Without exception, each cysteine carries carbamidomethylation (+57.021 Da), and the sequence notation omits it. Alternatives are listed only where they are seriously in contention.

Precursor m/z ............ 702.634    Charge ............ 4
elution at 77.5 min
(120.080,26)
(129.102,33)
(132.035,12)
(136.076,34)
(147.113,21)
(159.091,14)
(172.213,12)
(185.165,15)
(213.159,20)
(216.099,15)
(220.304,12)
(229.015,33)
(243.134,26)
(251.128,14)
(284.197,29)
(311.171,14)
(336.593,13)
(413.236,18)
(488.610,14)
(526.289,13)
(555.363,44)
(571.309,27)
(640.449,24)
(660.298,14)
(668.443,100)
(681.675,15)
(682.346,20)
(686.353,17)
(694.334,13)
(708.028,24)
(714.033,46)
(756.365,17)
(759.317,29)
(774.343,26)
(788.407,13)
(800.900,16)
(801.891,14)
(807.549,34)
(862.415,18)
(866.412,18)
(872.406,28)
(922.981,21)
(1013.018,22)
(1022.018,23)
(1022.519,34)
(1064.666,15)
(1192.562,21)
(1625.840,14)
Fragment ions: 555.363 b(5), 640.449 a(6), 668.443 b(6), 681.675 y(18)^3, 686.353 y(11)^2, 714.033 y(19)^3, 800.900 y(14)^2, 866.412 y(15)^2, 922.981 y(16)^2, 1013.018 y(18)-H2O^2, 1022.018 y(18)^2, 1022.519 y(18)^2 isotope
Likeliest peptide: RATLLLPPTLMAASSEDDIDRRPIR 90%
Calculated mass: 2806.5123 Da
Bonds covered: 7 of 24
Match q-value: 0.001
Source protein: Phosphatase and actin regulator 1 (PHACTR1, Q9C0D0)
Organism: Homo sapiens

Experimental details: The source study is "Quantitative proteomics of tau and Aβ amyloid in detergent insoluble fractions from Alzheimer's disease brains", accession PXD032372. Sample from Homo sapiens. Sample conditions: material: frontal cortex; clinical group: Alzheimer's disease. enzyme=trypsin. How were the spectra acquired? On Orbitrap Eclipse, using HCD.